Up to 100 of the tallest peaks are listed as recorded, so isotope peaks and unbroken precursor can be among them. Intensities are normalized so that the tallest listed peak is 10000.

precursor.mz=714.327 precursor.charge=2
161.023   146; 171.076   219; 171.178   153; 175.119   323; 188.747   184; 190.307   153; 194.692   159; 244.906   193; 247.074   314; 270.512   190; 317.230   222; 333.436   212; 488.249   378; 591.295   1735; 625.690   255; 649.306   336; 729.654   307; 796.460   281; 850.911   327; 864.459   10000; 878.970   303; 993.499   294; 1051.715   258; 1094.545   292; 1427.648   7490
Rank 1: MDSTEPAYSEK[Methyl]R
Posterior probability: 0.90
Calculated mass: 1426.6398 Da
Cleavages seen: 6 of 11
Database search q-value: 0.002
Organism: Mus musculus
Observed mass: 1426.639 Da
Order not fixed by the main ion series: M1-D2, P6-E10
What each peak is:
- 864.459: y(7)+
- 1427.648: parent+
- 591.295: y(10)++
- 488.249: y(8)-H2O++
- 175.119: y(1)+
- 247.074: b(2)+
- 993.499: y(8)+
- 1094.545: y(9)+
- 317.230: y(2)+

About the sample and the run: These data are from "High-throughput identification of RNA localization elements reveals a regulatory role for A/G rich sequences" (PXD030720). The sample derives from Mus musculus. Protein digestion was performed with trypsin. Spectra were acquired on Q Exactive HF. Fragment m/z values are singly charged equivalents where a charge could be assigned, and as recorded otherwise.